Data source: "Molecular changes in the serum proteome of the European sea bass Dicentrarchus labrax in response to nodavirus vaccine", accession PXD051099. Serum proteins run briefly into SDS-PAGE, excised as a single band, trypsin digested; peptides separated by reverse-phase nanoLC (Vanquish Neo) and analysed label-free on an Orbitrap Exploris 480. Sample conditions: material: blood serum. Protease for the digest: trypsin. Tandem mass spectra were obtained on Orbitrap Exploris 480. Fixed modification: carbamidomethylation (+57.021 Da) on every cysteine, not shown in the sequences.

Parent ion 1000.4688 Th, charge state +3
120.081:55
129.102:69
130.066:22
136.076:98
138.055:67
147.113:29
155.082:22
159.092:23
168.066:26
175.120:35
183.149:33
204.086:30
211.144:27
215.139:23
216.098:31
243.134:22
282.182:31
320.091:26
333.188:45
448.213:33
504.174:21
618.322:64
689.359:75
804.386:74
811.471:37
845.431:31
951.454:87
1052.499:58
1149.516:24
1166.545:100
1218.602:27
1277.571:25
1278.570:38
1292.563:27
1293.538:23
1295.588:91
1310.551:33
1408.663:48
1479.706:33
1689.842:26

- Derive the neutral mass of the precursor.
  Multiplying (m/z − 1.00728) by 3 gives a neutral mass of 2998.385 Da.

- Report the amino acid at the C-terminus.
  Arginine, R.

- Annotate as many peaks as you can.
  Imm-F at 120.08, y1 at 175.12, PL-CO internal at 183.15, PL internal at 211.14, TL internal at 215.14, y4-NH3++ at 216.10, LE internal at 243.13, PLA internal at 282.18, b3 at 320.09, y3 at 333.19, y4 at 448.21, b5-H2O at 504.17, y6 at 618.32, y7 at 689.36, y8 at 804.39, y16++ at 845.43, y9 at 951.45, y10 at 1052.50, y11-NH3 at 1149.52, y11 at 1166.55, y12-H2O at 1277.57, y12-NH3 at 1278.57, b13-NH3 at 1293.54, y12 at 1295.59, b13 at 1310.55, y13 at 1408.66, y14 at 1479.71, y16 at 1689.84

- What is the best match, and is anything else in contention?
  DGM[Oxidation]TTSGTNTLQSPLALENTFDAGLDASR
ID confidence: 0.99
Alternative assignments: -

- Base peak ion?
  m/z 1166.545 is due to y11, that is, the last 11 residues (NTFDAGLDASR), charge 1+.

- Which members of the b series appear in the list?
  b3 and b13.